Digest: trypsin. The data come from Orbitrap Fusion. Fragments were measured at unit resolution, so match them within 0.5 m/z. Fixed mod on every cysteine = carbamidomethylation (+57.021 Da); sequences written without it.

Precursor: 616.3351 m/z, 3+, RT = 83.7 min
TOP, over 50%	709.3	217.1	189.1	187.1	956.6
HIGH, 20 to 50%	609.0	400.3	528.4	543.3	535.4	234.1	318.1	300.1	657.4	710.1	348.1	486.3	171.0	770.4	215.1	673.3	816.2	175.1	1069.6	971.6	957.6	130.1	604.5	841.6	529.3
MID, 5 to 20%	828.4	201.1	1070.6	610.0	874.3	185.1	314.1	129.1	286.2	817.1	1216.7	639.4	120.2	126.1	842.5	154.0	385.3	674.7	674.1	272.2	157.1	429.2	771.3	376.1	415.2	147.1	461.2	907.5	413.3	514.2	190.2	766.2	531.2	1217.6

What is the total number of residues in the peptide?
16 residues.

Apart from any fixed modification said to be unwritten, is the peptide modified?
No, none to report.

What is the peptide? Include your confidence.
SETIAEFIDALEKPRK (0.99)

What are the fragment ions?
F immonium: 120.2
y1-H2O: 129.1
y1-NH3: 130.1
y1: 147.1
a2: 189.1
b2: 217.1
y2-NH3: 286.2
b3-H2O: 300.1
b3: 318.1
y3: 400.3
y4: 528.4
y9 2+: 535.4
y10 2+: 609.0
y5-H2O: 639.4
y5: 657.4
y11 2+: 673.3
y12 2+: 709.3
y6: 770.4
y6 13C: 771.3
y14 2+: 816.2
y7: 841.6
y8: 956.6
y8 13C: 957.6
y9: 1069.6
y9 13C: 1070.6
y10: 1216.7
y10 13C: 1217.6

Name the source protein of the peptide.
6-phosphogluconate dehydrogenase, decarboxylating (gnd, A0QYE7), residues 65 to 80.